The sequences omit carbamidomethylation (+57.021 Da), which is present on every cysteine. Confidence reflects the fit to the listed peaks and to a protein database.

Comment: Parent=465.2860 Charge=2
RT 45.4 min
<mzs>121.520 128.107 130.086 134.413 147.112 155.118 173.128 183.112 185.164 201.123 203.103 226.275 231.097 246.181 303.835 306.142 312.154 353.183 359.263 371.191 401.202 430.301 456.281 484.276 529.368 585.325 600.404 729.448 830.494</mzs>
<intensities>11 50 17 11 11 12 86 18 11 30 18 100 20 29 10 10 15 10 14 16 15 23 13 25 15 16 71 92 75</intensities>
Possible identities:
#1 VTEAVALVK, high
PTMs: none
Calculated mass: 928.5593 Da
Precursor mass error: -2.0 ppm
Intensity explained: 68%
Bonds covered: 8 of 8
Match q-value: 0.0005
From protein: Phosphate acetyltransferase (CHLRE_17g699000v5, A0A2K3CNT9)
Protein positions: 692-700
Residues the ladder does not order: none
Interpreted peaks:
y1: 147.112
y2: 246.181
y3: 359.263
y4: 430.301
y5: 529.368
y6: 600.404
y7: 729.448
y8: 830.494
b2: 201.123
b4: 401.202
y1-NH3: 130.086
b2-H2O: 183.112
b3-H2O: 312.154
a2: 173.128
precursor-H2O 2+: 456.281
internal TE-CO: 203.103
internal TE: 231.097
internal EAVA: 371.191

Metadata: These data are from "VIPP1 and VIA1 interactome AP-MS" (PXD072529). Species in the dataset: Synechocystis sp. PCC 6803 and Chlamydomonas reinhardtii. Recorded for this sample: extract: co-immunoprecipitation eluate, in-gel trypsin digest. Digestion was done with trypsin. How were the ions fragmented? By HCD.